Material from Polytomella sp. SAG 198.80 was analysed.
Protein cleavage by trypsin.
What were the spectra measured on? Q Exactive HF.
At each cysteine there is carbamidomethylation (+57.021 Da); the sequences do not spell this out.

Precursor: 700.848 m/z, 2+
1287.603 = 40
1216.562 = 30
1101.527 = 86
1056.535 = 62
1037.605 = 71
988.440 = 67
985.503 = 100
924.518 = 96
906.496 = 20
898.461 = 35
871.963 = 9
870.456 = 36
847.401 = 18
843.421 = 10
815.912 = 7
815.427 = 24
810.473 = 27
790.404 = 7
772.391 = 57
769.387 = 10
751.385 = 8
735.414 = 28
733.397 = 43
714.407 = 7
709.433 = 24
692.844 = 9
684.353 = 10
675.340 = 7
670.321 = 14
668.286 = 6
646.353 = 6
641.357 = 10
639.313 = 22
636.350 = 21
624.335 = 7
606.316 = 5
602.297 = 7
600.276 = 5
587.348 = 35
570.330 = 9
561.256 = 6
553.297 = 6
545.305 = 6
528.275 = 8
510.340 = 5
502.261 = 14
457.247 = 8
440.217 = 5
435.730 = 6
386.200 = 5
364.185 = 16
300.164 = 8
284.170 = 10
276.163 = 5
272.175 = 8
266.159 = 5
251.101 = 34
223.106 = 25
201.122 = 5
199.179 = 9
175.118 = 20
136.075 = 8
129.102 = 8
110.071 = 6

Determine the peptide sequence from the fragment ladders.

The precursor ion (m/z 700.848, charge 2+) has a neutral mass of 1399.681 Da.

y series, reading in from the C-terminus, initial value water plus a proton (19.018):
y1 175.118: +156.100 = R
y? 636.350: +461.232 = unidentified residues
y? 735.414: +99.064 = V
y? 898.461: +163.047 = Y
y? 985.503: +87.042 = S
y? 1056.535: +71.032 = A
y? 1216.562: +160.027 = C(+57.02)
y? 1287.603: +71.041 = A
MH+ exceeds the last y ion by 113.09, corresponding to L/I

These steps get as far as LACASYV[gap 461.232]R, leaving the gaps open. Read L as L or I.

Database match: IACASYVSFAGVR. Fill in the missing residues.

461.232 Da is SFAGV, whose residues add up to 461.227.
Its calculated mass is 1399.692 Da, and the precursor gives 1399.681.

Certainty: firm
Marked peaks:
  985.503 y9
  1056.535 y10
  1287.603 y12
  898.461 y8
  1216.562 y11
  735.414 y7
  636.350 y6
  175.118 y1
  136.075 immonium Y
  600.276 y11-NH3++